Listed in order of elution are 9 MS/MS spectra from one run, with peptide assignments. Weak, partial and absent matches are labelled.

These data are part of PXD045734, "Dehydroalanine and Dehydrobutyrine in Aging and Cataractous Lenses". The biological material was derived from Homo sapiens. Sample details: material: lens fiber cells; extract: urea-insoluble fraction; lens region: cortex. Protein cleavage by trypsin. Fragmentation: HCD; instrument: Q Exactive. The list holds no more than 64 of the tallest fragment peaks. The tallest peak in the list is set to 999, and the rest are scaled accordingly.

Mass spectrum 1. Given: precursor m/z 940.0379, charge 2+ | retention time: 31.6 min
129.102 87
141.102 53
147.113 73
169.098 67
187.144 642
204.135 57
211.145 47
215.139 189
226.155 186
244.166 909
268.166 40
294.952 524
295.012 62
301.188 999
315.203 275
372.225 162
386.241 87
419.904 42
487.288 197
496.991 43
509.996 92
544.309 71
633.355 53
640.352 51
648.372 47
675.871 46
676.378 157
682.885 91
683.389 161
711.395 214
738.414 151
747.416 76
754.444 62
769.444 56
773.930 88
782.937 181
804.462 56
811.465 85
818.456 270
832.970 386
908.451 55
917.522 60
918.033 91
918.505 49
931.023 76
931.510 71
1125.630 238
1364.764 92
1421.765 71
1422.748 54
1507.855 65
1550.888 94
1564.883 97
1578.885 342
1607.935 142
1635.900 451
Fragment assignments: 147.113 [y1] | 244.166 [y2] | 315.203 [y3] | 386.241 [y4] | 487.288 [y5] | 754.444 [y8] | 832.970 [y15++] | 215.139 [b2] | 811.465 [b7] | 1125.630 [b9] | 747.416 [b13++] | 1564.883 [b14] | 782.937 [b14++] | 1635.900 [b15] | 818.456 [b15++] | 129.102 [y1-H2O] | 226.155 [y2-H2O] | 738.414 [b13-H2O++] | 773.930 [b14-H2O++] | 187.144 [a2] | 931.023 [parent-H2O++] | 931.510 [parent-NH3++] | 141.102 [PA-CO internal] | 169.098 [PA internal] | 211.145 [IP internal] | 268.166 [PAV internal]
First choice: TIPITREEK(+57.02)PAVTAAPK
Confidence in the match: weak
Other candidates: TIPITREE(+57.02)KPAVTAAPK (very weak)
Same sequence; the site is what is uncertain.

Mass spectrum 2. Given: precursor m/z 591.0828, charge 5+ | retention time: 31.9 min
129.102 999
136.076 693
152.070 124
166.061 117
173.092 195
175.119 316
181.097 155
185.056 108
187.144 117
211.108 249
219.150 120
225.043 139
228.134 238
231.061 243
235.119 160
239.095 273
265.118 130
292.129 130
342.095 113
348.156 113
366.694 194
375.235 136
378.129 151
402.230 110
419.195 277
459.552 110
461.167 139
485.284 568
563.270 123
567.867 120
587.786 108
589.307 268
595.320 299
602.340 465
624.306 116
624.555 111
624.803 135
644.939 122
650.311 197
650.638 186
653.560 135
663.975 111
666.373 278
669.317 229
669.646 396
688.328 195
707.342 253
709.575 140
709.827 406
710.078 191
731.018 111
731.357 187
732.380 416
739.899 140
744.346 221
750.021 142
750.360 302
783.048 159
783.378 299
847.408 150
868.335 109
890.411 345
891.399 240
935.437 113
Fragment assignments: -
First choice: unidentified

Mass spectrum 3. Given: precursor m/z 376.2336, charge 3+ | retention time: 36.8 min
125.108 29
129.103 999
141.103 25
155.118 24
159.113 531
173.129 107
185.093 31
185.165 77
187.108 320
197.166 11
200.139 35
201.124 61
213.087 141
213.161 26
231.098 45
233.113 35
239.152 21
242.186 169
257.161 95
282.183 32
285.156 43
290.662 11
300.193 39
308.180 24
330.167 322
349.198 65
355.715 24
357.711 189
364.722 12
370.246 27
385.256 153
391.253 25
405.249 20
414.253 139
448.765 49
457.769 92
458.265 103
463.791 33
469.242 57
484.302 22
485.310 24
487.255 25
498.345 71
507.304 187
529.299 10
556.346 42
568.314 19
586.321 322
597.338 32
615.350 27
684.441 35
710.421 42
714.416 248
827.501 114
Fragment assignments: 233.113 [y2] | 330.167 [y3] | 458.265 [y4] | 529.299 [y5] | 586.321 [y6] | 714.416 [y7] | 357.711 [y7++] | 827.501 [y8] | 414.253 [y8++] | 463.791 [y9++] | 507.304 [y10++] | 201.124 [b2] | 300.193 [b3] | 568.314 [y6-H2O] | 349.198 [y7-NH3++] | 405.249 [y8-H2O++] | 282.183 [b3-H2O] | 173.129 [a2] | 257.161 [KGA internal] | 370.246 [LKGA internal] | 385.256 [KGAK internal]
First choice: LSVLKGAKPDV
Confidence in the match: very strong
Formula: C51H91N13O15 | Bond coverage: 9 of 10 | Protein match: Lens fiber major intrinsic protein (MIP, P30301)

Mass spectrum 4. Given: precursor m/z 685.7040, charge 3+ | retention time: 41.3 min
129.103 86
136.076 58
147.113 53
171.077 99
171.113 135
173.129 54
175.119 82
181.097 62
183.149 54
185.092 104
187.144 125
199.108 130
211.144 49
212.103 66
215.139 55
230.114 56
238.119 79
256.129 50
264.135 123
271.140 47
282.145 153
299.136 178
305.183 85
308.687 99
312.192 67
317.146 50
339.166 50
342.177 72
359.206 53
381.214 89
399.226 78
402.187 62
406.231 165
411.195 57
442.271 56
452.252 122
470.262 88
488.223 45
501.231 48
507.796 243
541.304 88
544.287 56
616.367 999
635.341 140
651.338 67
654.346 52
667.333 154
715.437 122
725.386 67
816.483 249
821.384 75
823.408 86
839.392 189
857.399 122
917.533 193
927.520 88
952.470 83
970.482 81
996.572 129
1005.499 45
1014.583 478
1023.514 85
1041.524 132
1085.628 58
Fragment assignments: 147.113 [y1] | 305.183 [y3] | 406.231 [y4] | 616.367 [y6] | 308.687 [y6++] | 715.437 [y7] | 816.483 [y8] | 917.533 [y9] | 1014.583 [y10] | 507.796 [y10++] | 1085.628 [y11] | 230.114 [b3] | 317.146 [b4] | 501.231 [b6] | 857.399 [b10] | 970.482 [b11] | 1041.524 [b12] | 129.103 [y1-H2O] | 996.572 [y10-H2O] | 212.103 [b3-H2O] | 299.136 [b4-H2O] | 839.392 [b10-H2O] | 952.470 [b11-H2O] | 1023.514 [b12-H2O] | 171.113 [PT-CO internal] | 181.097 [PT-H2O internal] | 183.149 [PI-CO internal] | 185.092 [SP internal] | 187.144 [TL-CO internal] | 199.108 [PT internal] | 211.144 [PI internal] | 215.139 [TL internal] | 238.119 [PGT-H2O internal] | 256.129 [PGT internal] | 264.135 [PSP-H2O internal] | 282.145 [PSP internal] | 312.192 [PIT internal] | 339.166 [PSPG internal] | 399.226 [PTTV internal] | 470.262 [PGTTL internal]
First choice: AGTSPSPGTTLAPTTVPITSAK
Confidence in the match: very strong
Formula: C89H151N23O32 | Bond coverage: 13 of 21 | Protein match: Beta-crystallin B1 (CRYBB1, P53674)

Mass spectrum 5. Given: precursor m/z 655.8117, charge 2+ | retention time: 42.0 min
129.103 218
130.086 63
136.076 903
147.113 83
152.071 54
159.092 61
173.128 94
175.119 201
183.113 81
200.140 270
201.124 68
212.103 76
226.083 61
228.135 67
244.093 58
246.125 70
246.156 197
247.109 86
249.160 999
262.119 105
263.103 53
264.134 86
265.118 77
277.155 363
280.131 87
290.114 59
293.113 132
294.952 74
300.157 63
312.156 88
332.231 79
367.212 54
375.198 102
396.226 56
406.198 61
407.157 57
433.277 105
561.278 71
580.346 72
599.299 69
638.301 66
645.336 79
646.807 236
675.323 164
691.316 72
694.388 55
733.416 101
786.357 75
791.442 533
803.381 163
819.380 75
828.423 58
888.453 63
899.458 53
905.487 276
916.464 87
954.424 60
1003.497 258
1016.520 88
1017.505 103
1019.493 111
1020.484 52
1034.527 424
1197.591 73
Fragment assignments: -
First choice: unknown

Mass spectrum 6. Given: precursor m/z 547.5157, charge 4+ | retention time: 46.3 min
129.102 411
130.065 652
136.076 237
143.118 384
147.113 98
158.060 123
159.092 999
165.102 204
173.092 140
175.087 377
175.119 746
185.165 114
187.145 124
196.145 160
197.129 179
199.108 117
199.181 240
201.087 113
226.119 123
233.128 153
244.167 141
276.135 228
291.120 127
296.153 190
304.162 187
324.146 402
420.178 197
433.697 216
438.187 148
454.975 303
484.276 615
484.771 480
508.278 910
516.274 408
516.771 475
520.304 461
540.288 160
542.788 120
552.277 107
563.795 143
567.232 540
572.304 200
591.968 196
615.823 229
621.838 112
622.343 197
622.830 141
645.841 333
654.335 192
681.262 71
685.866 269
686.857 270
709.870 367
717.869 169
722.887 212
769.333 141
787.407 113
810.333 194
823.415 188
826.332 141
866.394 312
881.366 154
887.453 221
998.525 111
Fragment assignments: 175.119 [y1] | 508.278 [y8++] | 572.304 [y9++] | 645.841 [y10++] | 709.870 [y12++] | 324.146 [b2] | 438.187 [b3] | 567.232 [b4] | 826.332 [b6] | 998.525 [y8-NH3] | 563.795 [y9-NH3++] | 420.178 [b3-H2O] | 296.153 [a2] | 276.135 [GAF internal] | 159.092 [imm W]
First choice: HWNEW(+15.99)GAFQPQMQSLRR
Confidence in the match: moderate

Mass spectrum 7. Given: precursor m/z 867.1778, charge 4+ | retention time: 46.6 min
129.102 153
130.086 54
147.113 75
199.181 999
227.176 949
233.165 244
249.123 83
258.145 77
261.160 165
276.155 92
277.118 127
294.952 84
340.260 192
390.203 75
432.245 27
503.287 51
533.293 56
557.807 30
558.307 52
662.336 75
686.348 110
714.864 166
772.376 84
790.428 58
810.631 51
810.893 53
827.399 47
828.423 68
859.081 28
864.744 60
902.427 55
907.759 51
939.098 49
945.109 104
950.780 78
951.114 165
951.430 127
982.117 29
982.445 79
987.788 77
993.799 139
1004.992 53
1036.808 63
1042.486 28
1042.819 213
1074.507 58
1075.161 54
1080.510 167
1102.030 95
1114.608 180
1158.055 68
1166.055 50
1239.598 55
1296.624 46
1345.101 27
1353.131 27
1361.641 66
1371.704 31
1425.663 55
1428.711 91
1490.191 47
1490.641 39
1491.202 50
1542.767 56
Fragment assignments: 147.113 [y1] | 276.155 [y2] | 432.245 [y4] | 533.293 [y5] | 662.336 [y6] | 790.428 [y7] | 1114.608 [y10] | 557.807 [y10++] | 1371.704 [y12] | 686.348 [y12++] | 1428.711 [y13] | 714.864 [y13++] | 1542.767 [y14] | 828.423 [y15++] | 1004.992 [y18++] | 1102.030 [y20++] | 1166.055 [y21++] | 1239.598 [y22++] | 1296.624 [y23++] | 864.744 [y23+++] | 907.759 [y24+++] | 1425.663 [y25++] | 950.780 [y25+++] | 1490.191 [y26++] | 993.799 [y26+++] | 1042.819 [y27+++] | 1080.510 [y28+++] | 810.631 [y28++++] | 227.176 [b2] | 340.260 [b3] | 129.102 [y1-H2O] | 130.086 [y1-NH3] | 258.145 [y2-H2O] | 199.181 [a2] | 233.165 [IF-CO internal] | 249.123 [FE-CO internal] | 261.160 [IF internal] | 277.118 [FE internal] | 390.203 [IFE internal] | 503.287 [IIFE internal] | 951.114 [y25+++ 13C]
First choice: IIIFEQ(+0.98)ENFQGHSHELNGPC(+57.02)PNLKETGVEK
Confidence in the match: weak
Other candidates: IIIFEQEN(+0.98)FQGHSHELNGPC(+57.02)PNLKETGVEK (very weak); IIIFEQENFQGHSHELNGPC(+57.02)PNLKETGVEK selected as M+1 (very weak)
Protein match: Beta-crystallin B2 (CRYBB2, P43320)

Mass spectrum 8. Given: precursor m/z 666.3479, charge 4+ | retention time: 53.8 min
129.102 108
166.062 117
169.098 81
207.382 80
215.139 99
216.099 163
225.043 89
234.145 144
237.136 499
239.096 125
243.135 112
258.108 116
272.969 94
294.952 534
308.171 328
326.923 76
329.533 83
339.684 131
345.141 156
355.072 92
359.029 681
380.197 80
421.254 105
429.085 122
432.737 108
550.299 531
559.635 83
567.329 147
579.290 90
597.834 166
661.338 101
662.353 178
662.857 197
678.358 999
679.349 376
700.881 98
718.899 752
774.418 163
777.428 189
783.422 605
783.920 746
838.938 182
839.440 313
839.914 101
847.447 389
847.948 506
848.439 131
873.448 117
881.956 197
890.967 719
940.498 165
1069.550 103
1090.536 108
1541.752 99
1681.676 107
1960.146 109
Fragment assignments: 234.145 [y2] | 662.353 [y16+++] | 237.136 [b2] | 308.171 [b3] | 421.254 [b4] | 550.299 [b5] | 678.358 [b6] | 339.684 [b6++] | 777.428 [b7] | 432.737 [b8++] | 839.440 [b21+++] | 129.102 [y1-H2O] | 890.967 [y14-H2O++] | 661.338 [b6-NH3] | 847.447 [b8-NH3] | 345.141 [SQE internal]
First choice: VHALEQVSQELETQLRMH(+57.02)LESK
Confidence in the match: very weak
Other candidates: VHALEQVSQELE(+57.02)TQLRMHLESK (very weak); VHALEQVSQE(+57.02)LETQLRMHLESK (very weak); VHALEQVSQELETQLRMHLE(+57.02)SK (very weak)
Same sequence; the site is what is uncertain.

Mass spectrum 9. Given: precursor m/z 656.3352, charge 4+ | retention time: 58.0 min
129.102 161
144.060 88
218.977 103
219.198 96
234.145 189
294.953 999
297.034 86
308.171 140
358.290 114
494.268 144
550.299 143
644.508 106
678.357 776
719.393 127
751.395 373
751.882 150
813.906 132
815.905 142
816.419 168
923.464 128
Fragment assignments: 234.145 [y2] | 751.395 [y12++] | 815.905 [y13++] | 923.464 [y15++] | 308.171 [b3] | 550.299 [b5] | 678.357 [b6] | 129.102 [y1-H2O] | 719.393 [y12-CH4SO++]
First choice: VHALEQVSQELETQ(+0.98)LRM(+15.99)HLESK
Confidence in the match: weak
Other candidates: VHALEQVSQELETQ(+0.98)LRMH(+15.99)LESK (very weak)
Same sequence; the site is what is uncertain.